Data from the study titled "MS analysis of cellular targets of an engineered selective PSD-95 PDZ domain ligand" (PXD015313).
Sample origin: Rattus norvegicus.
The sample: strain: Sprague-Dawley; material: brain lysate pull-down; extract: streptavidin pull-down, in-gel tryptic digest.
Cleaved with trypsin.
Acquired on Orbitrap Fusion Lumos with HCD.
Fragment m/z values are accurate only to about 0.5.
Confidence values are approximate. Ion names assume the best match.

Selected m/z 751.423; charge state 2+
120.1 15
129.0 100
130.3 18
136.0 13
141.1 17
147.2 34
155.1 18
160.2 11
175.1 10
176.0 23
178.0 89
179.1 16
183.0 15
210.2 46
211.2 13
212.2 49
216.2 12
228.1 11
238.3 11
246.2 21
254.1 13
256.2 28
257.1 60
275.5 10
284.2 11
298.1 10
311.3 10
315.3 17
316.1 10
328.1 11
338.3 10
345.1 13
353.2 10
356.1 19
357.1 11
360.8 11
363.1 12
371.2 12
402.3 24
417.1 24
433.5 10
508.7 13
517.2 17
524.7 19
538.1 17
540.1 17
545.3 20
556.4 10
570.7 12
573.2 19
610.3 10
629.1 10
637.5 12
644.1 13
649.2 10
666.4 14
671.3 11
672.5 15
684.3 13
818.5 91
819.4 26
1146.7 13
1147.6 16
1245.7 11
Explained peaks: y1 +K at 147.2, y2 +V at 246.2, y3 +V at 345.1, y4 +G at 402.3, y5 +D at 517.2, y8 +PGF at 818.5, y11 +NTI at 1146.7, y12 +V at 1245.7, b1 +[Carbamidomethyl]-A at 129.0, b2 +K at 257.1, b3 +V at 356.1, b6 +NTI at 684.3, y2-H2O at 228.1, b6-H2O at 666.4, immonium F at 120.1, y8 iso1 at 819.4
Suggested sequence: [Carbamidomethyl]-AKVNTIPGFDGVVK (low, 50%); or AK[Carbamidomethyl]VNTIPGFDGVVK (very low, 35%); or something unlisted (very low, 15%)
The site of the modification is ambiguous.
Protein: Propionyl-CoA carboxylase alpha chain, mitochondrial (Pcca, A0A8I6A8G9)
Residues: 198-211
Precursor neutral mass: 1500.831 Da